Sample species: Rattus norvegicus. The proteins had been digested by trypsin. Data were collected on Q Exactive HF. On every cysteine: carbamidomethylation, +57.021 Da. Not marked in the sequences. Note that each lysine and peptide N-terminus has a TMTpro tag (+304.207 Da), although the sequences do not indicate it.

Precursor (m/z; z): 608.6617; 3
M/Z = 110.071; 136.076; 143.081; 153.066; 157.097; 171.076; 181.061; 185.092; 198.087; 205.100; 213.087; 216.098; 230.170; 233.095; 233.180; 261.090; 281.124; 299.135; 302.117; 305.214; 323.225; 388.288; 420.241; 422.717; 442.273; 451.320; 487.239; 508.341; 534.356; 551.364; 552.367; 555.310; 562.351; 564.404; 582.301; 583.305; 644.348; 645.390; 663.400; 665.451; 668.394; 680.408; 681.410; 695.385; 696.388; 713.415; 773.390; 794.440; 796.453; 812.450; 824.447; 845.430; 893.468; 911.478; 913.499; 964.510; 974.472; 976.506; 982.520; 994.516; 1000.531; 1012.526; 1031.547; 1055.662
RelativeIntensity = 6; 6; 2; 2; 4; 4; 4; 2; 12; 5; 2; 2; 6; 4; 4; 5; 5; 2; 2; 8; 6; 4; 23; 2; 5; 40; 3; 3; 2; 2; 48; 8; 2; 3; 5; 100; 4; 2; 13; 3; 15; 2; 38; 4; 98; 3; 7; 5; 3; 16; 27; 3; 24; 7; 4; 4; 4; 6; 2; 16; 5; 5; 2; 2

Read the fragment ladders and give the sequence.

The precursor ion (m/z 608.6617, charge 3+) has a neutral mass of 1822.963 Da.

The y ladder begins at 19.018 (water plus a proton) and is read from the C-terminus:
y1 451.320: +432.302 = K(+304.21)
y2 552.367: +101.047 = T
y3 681.410: +129.043 = E
y4 812.450: +131.040 = M
y5 913.499: +101.049 = T
y6 1000.531: +87.032 = S
From the last y ion up to MH+: 823.44 = unidentified residues

b series read N-terminus first; origin at a proton (1.007):
b1 420.241: +419.234 = D with the terminal +304.21
b2 583.305: +163.064 = Y
b3 696.388: +113.083 = L/I
b4 824.447: +128.059 = Q
b5 911.478: +87.031 = S
b6 1012.526: +101.048 = T

Match = DYIQSTMETK, mass (calc.) = 1822.963 Da. The ladders do not distinguish L from I.

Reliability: 0.99
Ion assignments: y1 at 451.320, y2 at 552.367, y3 at 681.410, y4 at 812.450, y5 at 913.499, y6 at 1000.531, b1 at 420.241, b2 at 583.305, b3 at 696.388, b4 at 824.447, b5 at 911.478, b6 at 1012.526, y2-H2O at 534.356, y3-H2O at 663.400, y4-H2O at 794.440, y6-H2O at 982.520, b5-H2O at 893.468, b6-H2O at 994.516, a2 at 555.310, a3 at 668.394, a4 at 796.453, int(QS-H2O) at 198.087, int(TM-CO) at 205.100, int(QS) at 216.098, int(TM) at 233.095, int(ME) at 261.090, immonium Y at 136.076, intact tag at 305.214